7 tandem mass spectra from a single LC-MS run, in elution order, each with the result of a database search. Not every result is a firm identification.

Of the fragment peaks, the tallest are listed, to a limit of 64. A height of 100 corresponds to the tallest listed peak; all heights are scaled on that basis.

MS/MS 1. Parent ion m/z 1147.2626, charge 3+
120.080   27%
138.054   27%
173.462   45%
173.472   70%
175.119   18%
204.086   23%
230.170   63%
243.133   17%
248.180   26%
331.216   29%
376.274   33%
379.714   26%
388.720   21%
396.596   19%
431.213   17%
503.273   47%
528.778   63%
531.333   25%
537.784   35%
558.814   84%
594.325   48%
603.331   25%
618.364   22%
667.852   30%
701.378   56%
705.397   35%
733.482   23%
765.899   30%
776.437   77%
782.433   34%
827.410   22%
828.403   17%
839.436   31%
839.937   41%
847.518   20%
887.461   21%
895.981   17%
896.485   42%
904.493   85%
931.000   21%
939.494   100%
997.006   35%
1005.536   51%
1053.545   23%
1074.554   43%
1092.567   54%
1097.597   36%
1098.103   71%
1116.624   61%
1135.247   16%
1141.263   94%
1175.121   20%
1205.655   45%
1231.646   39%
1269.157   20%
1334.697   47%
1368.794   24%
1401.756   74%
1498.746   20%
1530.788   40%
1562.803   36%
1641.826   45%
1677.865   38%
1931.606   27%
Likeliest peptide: [TMT6plex]-TLSSSAQTSIEIDSLFEGIDFYTSITRAR via the M+2 peak [strong]
Protein: Heat shock protein 70-like protein (CTHT_0007430, G0RYP6)
Precursor neutral mass: 3438.766 Da (M+2 peak)
Residues the ladder does not order: L2-S3, I12-D13, S14-A28
Peak labels:
120.080   27% <imm(F)>
138.054   27% <?>
173.462   45% <?>
173.472   70% <?>
175.119   18% <y1>
204.086   23% <?>
230.170   63% <whole tag>
243.133   17% <?>
248.180   26% <?>
331.216   29% <b1>
376.274   33% <?>
379.714   26% <?>
388.720   21% <?>
396.596   19% <?>
431.213   17% <int TSIE>
503.273   47% <?>
528.778   63% <?>
531.333   25% <b3>
537.784   35% <?>
558.814   84% <?>
594.325   48% <?>
603.331   25% <?>
618.364   22% <b4>
667.852   30% <?>
701.378   56% <?>
705.397   35% <b5>
733.482   23% <?>
765.899   30% <?>
776.437   77% <b6>
782.433   34% <?>
827.410   22% <?>
828.403   17% <?>
839.436   31% <?>
839.937   41% <?>
847.518   20% <?>
887.461   21% <b7-NH3>
895.981   17% <?>
896.485   42% <?>
904.493   85% <b7>
931.000   21% <?>
939.494   100% <?>
997.006   35% <?>
1005.536   51% <b8>
1053.545   23% <?>
1074.554   43% <b9-H2O>
1092.567   54% <b9>
1097.597   36% <?>
1098.103   71% <?>
1116.624   61% <?>
1135.247   16% <?>
1141.263   94% <?>
1175.121   20% <?>
1205.655   45% <b10>
1231.646   39% <?>
1269.157   20% <?>
1334.697   47% <b11>
1368.794   24% <?>
1401.756   74% <?>
1498.746   20% <?>
1530.788   40% <?>
1562.803   36% <b13>
1641.826   45% <?>
1677.865   38% <?>
1931.606   27% <?>

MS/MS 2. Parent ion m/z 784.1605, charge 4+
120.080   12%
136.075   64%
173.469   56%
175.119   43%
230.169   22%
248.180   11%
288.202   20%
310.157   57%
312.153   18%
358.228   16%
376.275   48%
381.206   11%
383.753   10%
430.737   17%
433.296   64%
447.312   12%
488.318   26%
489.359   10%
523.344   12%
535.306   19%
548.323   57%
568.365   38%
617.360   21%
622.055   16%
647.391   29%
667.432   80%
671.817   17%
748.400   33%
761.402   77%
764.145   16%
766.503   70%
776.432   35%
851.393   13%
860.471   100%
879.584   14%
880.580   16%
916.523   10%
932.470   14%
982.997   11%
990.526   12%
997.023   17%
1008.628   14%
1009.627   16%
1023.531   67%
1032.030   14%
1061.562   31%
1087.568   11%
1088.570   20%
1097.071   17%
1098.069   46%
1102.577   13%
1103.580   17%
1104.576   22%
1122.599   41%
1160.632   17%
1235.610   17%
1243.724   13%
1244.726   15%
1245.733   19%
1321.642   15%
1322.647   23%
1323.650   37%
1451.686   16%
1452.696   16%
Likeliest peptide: [TMT6plex]-GTFPEVYVPTVFENYVADVEVDGK[TMT6plex] via the M+1 peak [very strong]
Protein: GTP-binding protein rho1-like protein (CTHT_0013650, G0S1H8)
Precursor neutral mass: 3132.613 Da (M+1 peak)
Residues the ladder does not order: G1-F3, P4-E5, P9-Y15, D18-V19
Peak labels:
120.080   12% <imm(F)>
136.075   64% <imm(Y)>
173.469   56% <?>
175.119   43% <?>
230.169   22% <whole tag>
248.180   11% <?>
288.202   20% <?>
310.157   57% <?>
312.153   18% <?>
358.228   16% <?>
376.275   48% <y1>
381.206   11% <?>
383.753   10% <?>
430.737   17% <?>
433.296   64% <y2>
447.312   12% <?>
488.318   26% <?>
489.359   10% <?>
523.344   12% <?>
535.306   19% <b3>
548.323   57% <y3>
568.365   38% <?>
617.360   21% <?>
622.055   16% <?>
647.391   29% <y4>
667.432   80% <?>
671.817   17% <?>
748.400   33% <?>
761.402   77% <b5>
764.145   16% <?>
766.503   70% <?>
776.432   35% <y5>
851.393   13% <?>
860.471   100% <b6>
879.584   14% <?>
880.580   16% <?>
916.523   10% <?>
932.470   14% <?>
982.997   11% <?>
990.526   12% <y7>
997.023   17% <?>
1008.628   14% <?>
1009.627   16% <?>
1023.531   67% <b7>
1032.030   14% <?>
1061.562   31% <y8>
1087.568   11% <?>
1088.570   20% <?>
1097.071   17% <?>
1098.069   46% <?>
1102.577   13% <?>
1103.580   17% <?>
1104.576   22% <?>
1122.599   41% <b8>
1160.632   17% <y9>
1235.610   17% <?>
1243.724   13% <?>
1244.726   15% <?>
1245.733   19% <?>
1321.642   15% <?>
1322.647   23% <?>
1323.650   37% <?>
1451.686   16% <?>
1452.696   16% <?>

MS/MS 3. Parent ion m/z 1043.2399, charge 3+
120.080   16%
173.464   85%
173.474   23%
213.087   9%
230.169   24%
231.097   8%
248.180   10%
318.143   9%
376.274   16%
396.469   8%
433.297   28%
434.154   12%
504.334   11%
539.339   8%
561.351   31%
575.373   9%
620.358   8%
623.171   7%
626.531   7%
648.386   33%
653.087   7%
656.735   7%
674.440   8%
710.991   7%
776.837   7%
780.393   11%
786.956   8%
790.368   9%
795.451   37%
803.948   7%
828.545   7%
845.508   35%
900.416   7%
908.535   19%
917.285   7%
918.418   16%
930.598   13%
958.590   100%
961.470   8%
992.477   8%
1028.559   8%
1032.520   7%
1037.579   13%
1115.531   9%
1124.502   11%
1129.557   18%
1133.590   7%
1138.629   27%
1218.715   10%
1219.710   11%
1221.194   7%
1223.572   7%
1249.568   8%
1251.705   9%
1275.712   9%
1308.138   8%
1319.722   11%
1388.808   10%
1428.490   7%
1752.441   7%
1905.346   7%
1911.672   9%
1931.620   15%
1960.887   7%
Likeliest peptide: [TMT6plex]-VVFVGNIPYGLTEEQITEIFSGAGK[TMT6plex] via the M+1 peak [strong]
Protein: Putative polyadenylation factor (CTHT_0057470, G0SCJ6)
Precursor neutral mass: 3126.698 Da (M+1 peak)
Residues the ladder does not order: V1-F3, G5-N6, P8-Y9, T12-Q15
Peak labels:
120.080   16% <imm(F)>
173.464   85% <?>
173.474   23% <?>
213.087   9% <int TE-H2O>
230.169   24% <whole tag>
231.097   8% <int TE>
248.180   10% <?>
318.143   9% <int PYG>
376.274   16% <y1>
396.469   8% <?>
433.297   28% <y2>
434.154   12% <?>
504.334   11% <y3>
539.339   8% <?>
561.351   31% <y4>
575.373   9% <b3>
620.358   8% <?>
623.171   7% <?>
626.531   7% <?>
648.386   33% <y5>
653.087   7% <?>
656.735   7% <?>
674.440   8% <b4>
710.991   7% <?>
776.837   7% <?>
780.393   11% <?>
786.956   8% <?>
790.368   9% <?>
795.451   37% <y6>
803.948   7% <?>
828.545   7% <?>
845.508   35% <b6>
900.416   7% <?>
908.535   19% <y7>
917.285   7% <?>
918.418   16% <?>
930.598   13% <a7>
958.590   100% <b7>
961.470   8% <?>
992.477   8% <?>
1028.559   8% <?>
1032.520   7% <?>
1037.579   13% <y8>
1115.531   9% <?>
1124.502   11% <?>
1129.557   18% <?>
1133.590   7% <?>
1138.629   27% <y9>
1218.715   10% <b9>
1219.710   11% <b9 iso1>
1221.194   7% <?>
1223.572   7% <?>
1249.568   8% <?>
1251.705   9% <y10>
1275.712   9% <b10>
1308.138   8% <?>
1319.722   11% <?>
1388.808   10% <b11>
1428.490   7% <?>
1752.441   7% <?>
1905.346   7% <?>
1911.672   9% <?>
1931.620   15% <?>
1960.887   7% <?>

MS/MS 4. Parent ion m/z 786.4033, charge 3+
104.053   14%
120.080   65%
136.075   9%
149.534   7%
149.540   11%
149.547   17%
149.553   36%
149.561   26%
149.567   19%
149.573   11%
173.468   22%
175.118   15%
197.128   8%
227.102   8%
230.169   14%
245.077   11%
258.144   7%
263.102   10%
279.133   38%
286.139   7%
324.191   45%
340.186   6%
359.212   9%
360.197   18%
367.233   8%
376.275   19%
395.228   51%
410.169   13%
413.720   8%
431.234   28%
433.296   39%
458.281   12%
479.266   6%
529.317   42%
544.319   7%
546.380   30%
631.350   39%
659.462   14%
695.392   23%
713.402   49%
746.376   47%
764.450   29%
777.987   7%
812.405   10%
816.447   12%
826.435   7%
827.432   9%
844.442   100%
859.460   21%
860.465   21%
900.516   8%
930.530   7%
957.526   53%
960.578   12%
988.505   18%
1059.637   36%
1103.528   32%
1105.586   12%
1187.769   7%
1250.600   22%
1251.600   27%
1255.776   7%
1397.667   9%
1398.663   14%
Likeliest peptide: [TMT6plex]-EVAPSMIFFDEIDSIAGQR via the M+3 peak [very strong]
Protein: AAA+ ATPase domain-containing protein (CTHT_0032720, G0S595)
Precursor neutral mass: 2356.188 Da (M+3 peak)
Residues the ladder does not order: P4-S5, G17-Q18
Peak labels:
104.053   14% <imm(M)>
120.080   65% <imm(F)>
136.075   9% <?>
149.534   7% <?>
149.540   11% <?>
149.547   17% <?>
149.553   36% <?>
149.561   26% <?>
149.567   19% <?>
149.573   11% <?>
173.468   22% <?>
175.118   15% <y1>
197.128   8% <?>
227.102   8% <?>
230.169   14% <whole tag>
245.077   11% <int DE>
258.144   7% <?>
263.102   10% <int FD>
279.133   38% <?>
286.139   7% <?>
324.191   45% <?>
340.186   6% <?>
359.212   9% <b1>
360.197   18% <y3>
367.233   8% <?>
376.275   19% <?>
395.228   51% <?>
410.169   13% <int FFD>
413.720   8% <?>
431.234   28% <y4>
433.296   39% <?>
458.281   12% <b2>
479.266   6% <?>
529.317   42% <b3>
544.319   7% <y5>
546.380   30% <?>
631.350   39% <y6>
659.462   14% <?>
695.392   23% <b5-H2O>
713.402   49% <b5>
746.376   47% <y7>
764.450   29% <?>
777.987   7% <?>
812.405   10% <?>
816.447   12% <a6>
826.435   7% <b6-H2O>
827.432   9% <b6-H2O iso1>
844.442   100% <b6>
859.460   21% <y8>
860.465   21% <y8 iso1>
900.516   8% <?>
930.530   7% <?>
957.526   53% <b7>
960.578   12% <?>
988.505   18% <y9>
1059.637   36% <?>
1103.528   32% <y10>
1105.586   12% <?>
1187.769   7% <?>
1250.600   22% <y11>
1251.600   27% <y11 iso1>
1255.776   7% <?>
1397.667   9% <y12>
1398.663   14% <y12 iso1>

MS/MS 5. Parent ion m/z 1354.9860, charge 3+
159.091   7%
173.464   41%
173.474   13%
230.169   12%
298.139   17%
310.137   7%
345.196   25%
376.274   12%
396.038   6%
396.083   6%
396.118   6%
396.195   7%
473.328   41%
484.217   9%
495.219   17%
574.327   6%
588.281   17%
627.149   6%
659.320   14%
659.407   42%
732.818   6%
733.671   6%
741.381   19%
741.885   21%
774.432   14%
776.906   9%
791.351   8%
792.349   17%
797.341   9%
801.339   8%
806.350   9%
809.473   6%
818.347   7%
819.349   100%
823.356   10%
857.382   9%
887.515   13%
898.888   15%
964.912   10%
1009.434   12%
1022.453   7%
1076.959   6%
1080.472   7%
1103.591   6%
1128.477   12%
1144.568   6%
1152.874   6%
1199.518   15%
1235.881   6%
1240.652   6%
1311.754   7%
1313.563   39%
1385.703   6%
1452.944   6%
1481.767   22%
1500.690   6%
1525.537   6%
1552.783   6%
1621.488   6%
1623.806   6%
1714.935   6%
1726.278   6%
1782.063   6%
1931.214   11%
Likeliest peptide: [TMT6plex]-N[Deamidated]GADAC[Carbamidomethyl]PPDANPAEWMLEVIGAAPGSHTDIDWPK[TMT6plex] via the M+1 peak [strong]
Protein: Putative ATP-binding cassette (ABC) transporter protein (CTHT_0046530, G0S9N5)
Precursor neutral mass: 4061.936 Da (M+1 peak)
Residues the ladder does not order: G2-D4, P7-D9, P12-A22, P24-S26, T28-D29
Peak labels:
159.091   7% <imm(W)>
173.464   41% <?>
173.474   13% <?>
230.169   12% <whole tag>
298.139   17% <int PAE>
310.137   7% <int PPD>
345.196   25% <b1>
376.274   12% <y1>
396.038   6% <?>
396.083   6% <?>
396.118   6% <?>
396.195   7% <?>
473.328   41% <y2>
484.217   9% <int PAEW>
495.219   17% <int PPDAN>
574.327   6% <?>
588.281   17% <b4>
627.149   6% <?>
659.320   14% <b5>
659.407   42% <y3>
732.818   6% <?>
733.671   6% <?>
741.381   19% <y11(2+)>
741.885   21% <y11(2+) iso1>
774.432   14% <y4>
776.906   9% <y12(2+)>
791.351   8% <a6>
792.349   17% <a6 iso1>
797.341   9% <?>
801.339   8% <b6-H2O>
806.350   9% <?>
809.473   6% <?>
818.347   7% <?>
819.349   100% <b6>
823.356   10% <?>
857.382   9% <?>
887.515   13% <y5>
898.888   15% <?>
964.912   10% <?>
1009.434   12% <?>
1022.453   7% <?>
1076.959   6% <?>
1080.472   7% <?>
1103.591   6% <y7>
1128.477   12% <b9>
1144.568   6% <?>
1152.874   6% <?>
1199.518   15% <b10>
1235.881   6% <?>
1240.652   6% <y8>
1311.754   7% <?>
1313.563   39% <b11>
1385.703   6% <?>
1452.944   6% <?>
1481.767   22% <y11>
1500.690   6% <?>
1525.537   6% <?>
1552.783   6% <y12>
1621.488   6% <?>
1623.806   6% <?>
1714.935   6% <?>
1726.278   6% <?>
1782.063   6% <?>
1931.214   11% <?>

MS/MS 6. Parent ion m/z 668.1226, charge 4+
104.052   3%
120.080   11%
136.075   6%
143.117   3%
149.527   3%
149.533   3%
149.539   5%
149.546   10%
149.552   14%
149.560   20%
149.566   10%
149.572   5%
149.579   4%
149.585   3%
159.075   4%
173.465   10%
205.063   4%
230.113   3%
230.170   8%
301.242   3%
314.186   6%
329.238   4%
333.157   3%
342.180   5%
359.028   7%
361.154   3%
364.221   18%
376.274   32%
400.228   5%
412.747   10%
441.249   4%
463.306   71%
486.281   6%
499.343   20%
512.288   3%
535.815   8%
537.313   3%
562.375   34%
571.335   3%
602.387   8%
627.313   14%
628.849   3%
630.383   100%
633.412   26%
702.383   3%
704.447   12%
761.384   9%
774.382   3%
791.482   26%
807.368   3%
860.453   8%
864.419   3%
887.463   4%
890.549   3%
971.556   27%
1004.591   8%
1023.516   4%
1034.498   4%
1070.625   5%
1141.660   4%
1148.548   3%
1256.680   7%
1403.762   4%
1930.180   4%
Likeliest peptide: [TMT6plex]-VLGMPPFVADFLM[Oxidation]GGVSAAVSK[TMT6plex] via the M+2 peak [very strong]
Protein: ADP/ATP translocase (CTHT_0015330, G0S1Y8)
Precursor neutral mass: 2668.461 Da (M+2 peak)
Residues the ladder does not order: L2-G3, P5-F7, L12-M13
Peak labels:
104.052   3% <imm(M)>
120.080   11% <imm(F)>
136.075   6% <?>
143.117   3% <?>
149.527   3% <?>
149.533   3% <?>
149.539   5% <?>
149.546   10% <?>
149.552   14% <?>
149.560   20% <?>
149.566   10% <?>
149.572   5% <?>
149.579   4% <?>
149.585   3% <?>
159.075   4% <int SA>
173.465   10% <?>
205.063   4% <int M[Oxidation]G>
230.113   3% <int SAA>
230.170   8% <whole tag>
301.242   3% <a1>
314.186   6% <?>
329.238   4% <b1>
333.157   3% <?>
342.180   5% <int PPF>
359.028   7% <?>
361.154   3% <int M[Oxidation]GGV>
364.221   18% <?>
376.274   32% <y1>
400.228   5% <?>
412.747   10% <?>
441.249   4% <int PPFV>
463.306   71% <y2>
486.281   6% <?>
499.343   20% <b3>
512.288   3% <int PPFVA>
535.815   8% <?>
537.313   3% <?>
562.375   34% <y3>
571.335   3% <?>
602.387   8% <a4>
627.313   14% <int PPFVAD>
628.849   3% <?>
630.383   100% <b4>
633.412   26% <y4>
702.383   3% <?>
704.447   12% <y5>
761.384   9% <?>
774.382   3% <?>
791.482   26% <y6>
807.368   3% <?>
860.453   8% <?>
864.419   3% <?>
887.463   4% <?>
890.549   3% <y7>
971.556   27% <b7>
1004.591   8% <y9>
1023.516   4% <?>
1034.498   4% <?>
1070.625   5% <b8>
1141.660   4% <b9>
1148.548   3% <?>
1256.680   7% <b10>
1403.762   4% <b11>
1930.180   4% <?>

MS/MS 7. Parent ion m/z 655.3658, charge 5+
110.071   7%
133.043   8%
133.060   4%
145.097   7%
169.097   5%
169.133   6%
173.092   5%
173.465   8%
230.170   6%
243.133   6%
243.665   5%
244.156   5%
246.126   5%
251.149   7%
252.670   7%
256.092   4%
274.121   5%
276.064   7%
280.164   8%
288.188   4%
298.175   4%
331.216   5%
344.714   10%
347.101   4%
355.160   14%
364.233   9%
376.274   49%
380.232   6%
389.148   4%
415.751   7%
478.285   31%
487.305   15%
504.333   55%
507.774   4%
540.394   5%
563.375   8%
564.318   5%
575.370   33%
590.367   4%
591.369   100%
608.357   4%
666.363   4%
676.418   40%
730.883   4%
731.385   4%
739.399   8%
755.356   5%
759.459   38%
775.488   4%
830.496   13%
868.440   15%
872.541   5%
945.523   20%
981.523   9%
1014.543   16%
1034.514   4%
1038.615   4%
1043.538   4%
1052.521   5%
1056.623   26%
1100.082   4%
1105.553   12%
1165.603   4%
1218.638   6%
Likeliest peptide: [TMT6plex]-TFLPAADC[Carbamidomethyl]LLEM[Oxidation]MILHLPSPVTAQK[TMT6plex] via the M+2 peak [weak] or [TMT6plex]-TFLPAADC[Carbamidomethyl]LLEMM[Oxidation]ILHLPSPVTAQK[TMT6plex] via the M+2 peak [weak]
These differ only in where the modification sits.
Protein: Elongation factor 2 (CTHT_0033570, G0S5T7)
Precursor neutral mass: 3271.793 Da (M+2 peak)
Peak labels (top candidate):
110.071   7% <imm(H)>
133.043   8% <imm(C(cam))>
133.060   4% <?>
145.097   7% <int TA-CO>
169.097   5% <int PA>
169.133   6% <?>
173.092   5% <int TA>
173.465   8% <?>
230.170   6% <whole tag>
243.133   6% <int LE>
243.665   5% <?>
244.156   5% <y2-NH3(2+)>
246.126   5% <int C[Carbamidomethyl]L-CO>
251.149   7% <int LH>
252.670   7% <y2(2+)>
256.092   4% <?>
274.121   5% <int C[Carbamidomethyl]L>
276.064   7% <int DC[Carbamidomethyl]>
280.164   8% <int LPS-H2O>
288.188   4% <y3(2+)>
298.175   4% <int LPS>
331.216   5% <b1>
344.714   10% <?>
347.101   4% <int ADC[Carbamidomethyl]>
355.160   14% <int PAAD>
364.233   9% <int ILH>
376.274   49% <y1>
380.232   6% <?>
389.148   4% <int DC[Carbamidomethyl]L>
415.751   7% <?>
478.285   31% <b2>
487.305   15% <y2-NH3>
504.333   55% <y2>
507.774   4% <?>
540.394   5% <?>
563.375   8% <a3>
564.318   5% <?>
575.370   33% <y3>
590.367   4% <?>
591.369   100% <b3>
608.357   4% <?>
666.363   4% <?>
676.418   40% <y4>
730.883   4% <?>
731.385   4% <?>
739.399   8% <?>
755.356   5% <?>
759.459   38% <b5>
775.488   4% <y5>
830.496   13% <b6>
868.440   15% <?>
872.541   5% <y6>
945.523   20% <b7>
981.523   9% <?>
1014.543   16% <?>
1034.514   4% <?>
1038.615   4% <y8-H2O>
1043.538   4% <?>
1052.521   5% <?>
1056.623   26% <y8>
1100.082   4% <?>
1105.553   12% <b8>
1165.603   4% <?>
1218.638   6% <b9>

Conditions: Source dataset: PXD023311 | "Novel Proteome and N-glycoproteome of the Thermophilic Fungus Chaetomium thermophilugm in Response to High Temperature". The sample originates from Thermochaetoides thermophila. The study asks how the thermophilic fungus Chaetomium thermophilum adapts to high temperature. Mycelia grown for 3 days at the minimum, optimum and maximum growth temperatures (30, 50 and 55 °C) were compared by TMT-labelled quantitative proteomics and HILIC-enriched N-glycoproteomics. Sample details: strain: CGMCC 3.17990; material: mycelium; medium: CCM medium; time: 3 days growth; temperature: 30, 50 and 55 °C mixed in one TMT set; fraction: 15. The peptides come from proteins digested with trypsin. Peptides were fragmented with HCD and the spectra were recorded on Q Exactive Plus.